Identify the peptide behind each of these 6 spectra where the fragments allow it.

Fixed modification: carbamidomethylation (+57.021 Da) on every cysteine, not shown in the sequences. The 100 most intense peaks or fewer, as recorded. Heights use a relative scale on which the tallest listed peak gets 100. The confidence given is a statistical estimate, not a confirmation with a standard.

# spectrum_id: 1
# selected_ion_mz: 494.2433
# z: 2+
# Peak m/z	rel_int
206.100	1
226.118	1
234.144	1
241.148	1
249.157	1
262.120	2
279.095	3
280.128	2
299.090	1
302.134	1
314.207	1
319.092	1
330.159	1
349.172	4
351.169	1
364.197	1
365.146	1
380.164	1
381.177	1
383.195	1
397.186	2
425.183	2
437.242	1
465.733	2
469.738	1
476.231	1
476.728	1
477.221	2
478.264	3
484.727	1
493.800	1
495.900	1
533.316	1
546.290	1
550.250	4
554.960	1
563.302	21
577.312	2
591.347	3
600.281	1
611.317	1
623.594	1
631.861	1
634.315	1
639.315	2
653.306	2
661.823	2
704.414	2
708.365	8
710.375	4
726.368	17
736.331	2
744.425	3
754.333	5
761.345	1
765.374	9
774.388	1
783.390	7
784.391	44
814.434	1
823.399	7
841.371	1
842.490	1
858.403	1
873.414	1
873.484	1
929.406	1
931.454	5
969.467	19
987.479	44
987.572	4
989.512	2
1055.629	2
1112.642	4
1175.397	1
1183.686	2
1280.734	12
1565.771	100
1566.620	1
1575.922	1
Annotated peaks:
y2 +SK 234.144
y4 +DK[hydroxyisobutyryl] 563.302
y5 +F 710.375
b3 +NYF 425.183
b5 +DK[hydroxyisobutyryl] 754.333
b6 +S 841.371
b5-18 736.331
a3 397.186
precursor 987.479
Peptide matches:
1. NYFDK[hydroxyisobutyryl]SK	0.40

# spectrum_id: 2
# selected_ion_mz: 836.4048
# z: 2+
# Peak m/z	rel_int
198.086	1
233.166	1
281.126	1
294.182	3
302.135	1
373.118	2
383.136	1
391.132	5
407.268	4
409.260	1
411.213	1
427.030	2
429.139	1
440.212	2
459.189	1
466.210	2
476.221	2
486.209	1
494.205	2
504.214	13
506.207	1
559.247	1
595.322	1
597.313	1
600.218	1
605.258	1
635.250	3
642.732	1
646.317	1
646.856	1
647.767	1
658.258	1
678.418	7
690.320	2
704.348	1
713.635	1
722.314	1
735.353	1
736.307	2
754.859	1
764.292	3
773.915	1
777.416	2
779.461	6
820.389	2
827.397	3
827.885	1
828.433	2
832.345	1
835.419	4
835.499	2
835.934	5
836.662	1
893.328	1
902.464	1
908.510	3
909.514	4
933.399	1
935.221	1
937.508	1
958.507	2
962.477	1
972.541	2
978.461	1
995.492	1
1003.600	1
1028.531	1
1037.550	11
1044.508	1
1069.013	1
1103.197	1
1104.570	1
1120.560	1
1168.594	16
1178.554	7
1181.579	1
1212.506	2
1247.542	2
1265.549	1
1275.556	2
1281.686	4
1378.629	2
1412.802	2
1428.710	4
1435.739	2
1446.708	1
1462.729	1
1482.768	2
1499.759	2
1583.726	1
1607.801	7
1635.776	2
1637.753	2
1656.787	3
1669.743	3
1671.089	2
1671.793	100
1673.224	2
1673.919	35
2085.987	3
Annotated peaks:
y2 +FK 294.182
y3 +I 407.268
y5 +GK[hydroxyisobutyryl] 678.418
y6 +T 779.461
y7 +E 908.510
y8 +E 1037.550
y9 +M 1168.594
y10 +I 1281.686
y11 +M[Oxidation] 1428.710
y12 +A 1499.759
b4 391.132
b5 +I 504.214
b6 +M 635.250
b7 +E 764.292
b8 +E 893.328
b11 +TGK[hydroxyisobutyryl] 1265.549
b12 +I 1378.629
b4-18 373.118
b5-64 440.212
b5-18 486.209
b11-18 1247.542
a5 476.221
precursor-18(2+) 827.397
precursor-17(2+) 827.885
precursor 1671.793
Peptide matches:
1. GDAM[Oxidation]IMEETGK[hydroxyisobutyryl]IFK	0.90
Modified residues: oxidation on M4 and hydroxyisobutyrylation on K11
Calculated mass: 1670.7895 Da
Mass error: +3.3 ppm

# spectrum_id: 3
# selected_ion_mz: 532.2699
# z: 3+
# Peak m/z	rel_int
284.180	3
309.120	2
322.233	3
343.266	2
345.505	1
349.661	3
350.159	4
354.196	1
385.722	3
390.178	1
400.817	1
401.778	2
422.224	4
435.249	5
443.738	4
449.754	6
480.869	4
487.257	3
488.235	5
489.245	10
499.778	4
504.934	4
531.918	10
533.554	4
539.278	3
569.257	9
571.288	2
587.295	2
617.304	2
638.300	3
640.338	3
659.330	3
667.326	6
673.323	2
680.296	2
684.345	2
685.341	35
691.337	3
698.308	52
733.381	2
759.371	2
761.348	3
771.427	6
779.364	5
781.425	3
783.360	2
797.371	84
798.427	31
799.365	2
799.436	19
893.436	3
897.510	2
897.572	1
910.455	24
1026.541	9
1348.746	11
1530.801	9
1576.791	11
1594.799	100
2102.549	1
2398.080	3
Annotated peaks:
y4 422.224
y5 +M[Oxidation] 569.257
y6 +E 698.308
y6(2+) 349.661
y7 +V 797.371
y8 +I 910.455
y11(2+) +PCK[hydroxyisobutyryl] 691.337
b5 685.341
b6 +I 798.427
b7 +V 897.510
b8 +E 1026.541
b9(2+) +M[Oxidation] 587.295
y6-18 680.296
y7-18 779.364
y7-18(2+) 390.178
y8-17 893.436
b5-18 667.326
precursor 1594.799
b6 M+1 799.436
Peptide matches:
1. GRPCK[hydroxyisobutyryl]IVEM[Oxidation]STSK	0.90
Modified residues: hydroxyisobutyrylation on K5 and oxidation on M9
Calculated mass: 1593.7855 Da
Mass error: +1.5 ppm

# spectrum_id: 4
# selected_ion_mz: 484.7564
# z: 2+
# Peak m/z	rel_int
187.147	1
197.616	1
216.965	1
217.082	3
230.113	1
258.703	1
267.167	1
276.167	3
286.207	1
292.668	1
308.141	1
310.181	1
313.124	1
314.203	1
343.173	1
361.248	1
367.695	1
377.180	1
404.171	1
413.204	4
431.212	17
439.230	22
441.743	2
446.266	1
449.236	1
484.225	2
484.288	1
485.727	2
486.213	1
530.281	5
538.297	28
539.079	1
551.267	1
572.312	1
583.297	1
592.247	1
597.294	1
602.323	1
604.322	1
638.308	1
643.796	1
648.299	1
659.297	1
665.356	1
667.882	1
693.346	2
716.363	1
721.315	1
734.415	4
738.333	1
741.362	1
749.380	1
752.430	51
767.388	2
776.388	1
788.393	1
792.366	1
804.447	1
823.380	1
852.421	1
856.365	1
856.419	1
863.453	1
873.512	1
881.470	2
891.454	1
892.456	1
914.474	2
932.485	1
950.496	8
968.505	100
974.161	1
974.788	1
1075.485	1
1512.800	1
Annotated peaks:
y2 +TR 276.167
y3 +Y 439.230
y4 +V 538.297
y5 +K[hydroxyisobutyryl] 752.430
y6 +E 881.470
b2 +SE 217.082
b3 +K[hydroxyisobutyryl] 431.212
b4 +V 530.281
b5 +Y 693.346
y5-18 734.415
y6-18 863.453
b3-18 413.204
b6-18 776.388
precursor 968.505
Peptide matches:
1. SEK[hydroxyisobutyryl]VYTR	0.90
Modified residues: hydroxyisobutyrylation on K3
Calculated mass: 967.4975 Da
Mass error: +0.8 ppm

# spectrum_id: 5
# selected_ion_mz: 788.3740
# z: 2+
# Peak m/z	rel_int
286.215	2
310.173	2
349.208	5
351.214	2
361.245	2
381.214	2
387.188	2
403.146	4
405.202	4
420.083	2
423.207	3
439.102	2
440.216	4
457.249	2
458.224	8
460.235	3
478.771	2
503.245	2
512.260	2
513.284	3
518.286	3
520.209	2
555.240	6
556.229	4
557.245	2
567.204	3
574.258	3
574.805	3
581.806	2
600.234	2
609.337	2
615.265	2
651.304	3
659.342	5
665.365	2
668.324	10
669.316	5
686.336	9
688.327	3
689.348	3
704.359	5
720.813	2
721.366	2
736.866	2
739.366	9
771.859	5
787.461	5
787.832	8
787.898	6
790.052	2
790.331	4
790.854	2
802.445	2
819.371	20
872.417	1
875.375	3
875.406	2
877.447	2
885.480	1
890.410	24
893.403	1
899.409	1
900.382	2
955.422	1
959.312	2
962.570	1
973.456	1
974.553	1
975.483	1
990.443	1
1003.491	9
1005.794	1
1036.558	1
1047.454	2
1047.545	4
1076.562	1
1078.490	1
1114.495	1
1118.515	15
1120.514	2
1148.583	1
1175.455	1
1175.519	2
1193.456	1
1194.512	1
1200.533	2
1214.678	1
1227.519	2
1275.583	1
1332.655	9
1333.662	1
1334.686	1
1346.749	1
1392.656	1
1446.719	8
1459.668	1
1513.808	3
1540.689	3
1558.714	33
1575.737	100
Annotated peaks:
y3 +TTK 349.208
y5 +FY 659.342
y6 +C 819.371
y7 +A 890.410
y8 +L 1003.491
y9 +D 1118.515
y10 +K[hydroxyisobutyryl] 1332.655
b3 +ENK[hydroxyisobutyryl] 458.224
b5 +DL 686.336
b9 1227.519
b3-18 440.216
b4-18 555.240
b4-17 556.229
b5-18 668.324
b5-17 669.316
b6-18 739.366
b7-17 900.382
b8-17 1047.454
precursor 1575.737
y10 M+1 1333.662
Peptide matches:
1. ENK[hydroxyisobutyryl]DLACFYTTK	0.90
Modified residues: hydroxyisobutyrylation on K3
Calculated mass: 1574.7287 Da
Mass error: +3.0 ppm

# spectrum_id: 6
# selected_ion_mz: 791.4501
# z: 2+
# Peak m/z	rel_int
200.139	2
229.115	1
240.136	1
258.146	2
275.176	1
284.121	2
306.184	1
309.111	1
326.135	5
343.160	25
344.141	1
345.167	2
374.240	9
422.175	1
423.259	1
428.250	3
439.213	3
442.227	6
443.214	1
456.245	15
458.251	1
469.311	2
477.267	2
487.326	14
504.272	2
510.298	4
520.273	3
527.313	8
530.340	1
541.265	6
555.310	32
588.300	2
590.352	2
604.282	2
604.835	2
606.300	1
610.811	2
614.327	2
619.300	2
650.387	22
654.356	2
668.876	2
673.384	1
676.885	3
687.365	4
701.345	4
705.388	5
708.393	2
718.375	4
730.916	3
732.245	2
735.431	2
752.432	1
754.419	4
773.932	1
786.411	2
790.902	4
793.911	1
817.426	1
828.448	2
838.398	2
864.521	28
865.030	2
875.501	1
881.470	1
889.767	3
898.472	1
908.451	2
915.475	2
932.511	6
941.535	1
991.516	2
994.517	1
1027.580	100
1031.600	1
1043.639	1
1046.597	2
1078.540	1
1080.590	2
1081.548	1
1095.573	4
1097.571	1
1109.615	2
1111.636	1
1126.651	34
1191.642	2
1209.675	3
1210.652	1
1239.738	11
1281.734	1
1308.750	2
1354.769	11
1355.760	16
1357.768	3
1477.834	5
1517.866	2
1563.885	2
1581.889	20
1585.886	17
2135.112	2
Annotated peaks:
y2 +QK 275.176
y3 +V 374.240
y4 +I 487.326
y5 +Y 650.387
y6 +K[hydroxyisobutyryl] 864.521
y7 +Y 1027.580
y8 +V 1126.651
y9 +L 1239.738
y10 +D 1354.769
b3 +NID 343.160
b4 +L 456.245
b5 +V 555.310
b6 +Y 718.375
b7 +K[hydroxyisobutyryl] 932.511
b8 +Y 1095.573
b9(2+) +I 604.835
b10(2+) +V 654.356
y2-17 258.146
y4-18 469.311
y8-17 1109.615
y10-18(2+) 668.876
b3-17 326.135
b4-17 439.213
b6-17 701.345
b7-17 915.475
b7-17(2+) 458.251
b8-17 1078.540
b9-17 1191.642
a2 200.139
a4 428.250
precursor 1581.889
internal-YK[hydroxyisobutyryl]Y 541.265
internal-LVYK[hydroxyisobutyryl] 590.352
Peptide matches:
1. NIDLVYK[hydroxyisobutyryl]YIVQK	0.90
Modified residues: hydroxyisobutyrylation on K7
Calculated mass: 1580.8814 Da
Mass error: +2.7 ppm

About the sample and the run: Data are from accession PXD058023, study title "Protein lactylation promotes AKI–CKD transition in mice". Sample source (organism): Mus musculus. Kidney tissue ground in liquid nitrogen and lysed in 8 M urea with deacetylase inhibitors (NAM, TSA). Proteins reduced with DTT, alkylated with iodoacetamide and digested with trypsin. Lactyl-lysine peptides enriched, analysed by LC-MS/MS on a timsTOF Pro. Digestion protease: trypsin. Run on timsTOF Pro. The peak lists were processed by MaxQuant, which moves fragments of known charge to their 1+ m/z.